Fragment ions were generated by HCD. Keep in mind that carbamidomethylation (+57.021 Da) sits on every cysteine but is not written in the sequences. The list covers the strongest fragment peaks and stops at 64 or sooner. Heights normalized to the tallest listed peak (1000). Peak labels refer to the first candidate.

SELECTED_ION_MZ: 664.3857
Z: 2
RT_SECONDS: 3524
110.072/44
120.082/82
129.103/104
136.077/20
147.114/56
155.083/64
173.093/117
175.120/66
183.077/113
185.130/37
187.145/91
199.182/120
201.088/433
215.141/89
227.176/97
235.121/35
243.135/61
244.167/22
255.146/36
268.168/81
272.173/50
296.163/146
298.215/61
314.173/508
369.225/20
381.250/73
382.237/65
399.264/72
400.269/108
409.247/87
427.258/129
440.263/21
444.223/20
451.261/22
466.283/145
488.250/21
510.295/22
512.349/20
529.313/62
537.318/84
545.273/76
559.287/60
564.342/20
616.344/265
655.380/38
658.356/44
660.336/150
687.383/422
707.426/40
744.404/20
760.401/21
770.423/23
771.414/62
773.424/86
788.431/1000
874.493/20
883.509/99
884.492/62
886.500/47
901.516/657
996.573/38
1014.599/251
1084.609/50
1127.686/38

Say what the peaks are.
y7 (788.431); y8 (901.516); b3 (314.173); b2 (201.088); y6 (687.383); y5 (616.344); y9 (1014.599); b3-H2O (296.163); b4 (427.258); int LL-CO (199.182); a2 (173.093); b2-H2O (183.077); y3 (400.269); y1-H2O (129.103); y8-H2O (883.509); int LL (227.176); int LT-CO (187.145); int LT (215.141); b4-H2O (409.247); a4 (399.264); y8-NH3 (884.492); y4 (529.313); int ALL (298.215); y1 (147.114); b10 (1084.609); p-H2O++ (655.380); y10 (1127.686); int AL (185.130); y7-H2O (770.423); y8++ (451.261); y2 (244.167); int ASER (444.223); y10++ (564.342)

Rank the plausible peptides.
- EALLLTASERPK | confident

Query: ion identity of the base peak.
That's y7 at m/z 788.431, in other words the last 7 residues (TASERPK), charge 1+.

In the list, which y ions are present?
y1, y2, y3, y4, y5, y6, y7, y8, y9 and y10.

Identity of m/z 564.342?
Assignment for m/z 564.342: y10++, i.e. the last 10 residues (LLLTASERPK), charge 2+.

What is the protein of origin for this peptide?
UDP-glucose:glycoprotein glucosyltransferase 1 (UGGT1, Q9NYU2), residues 165 to 176.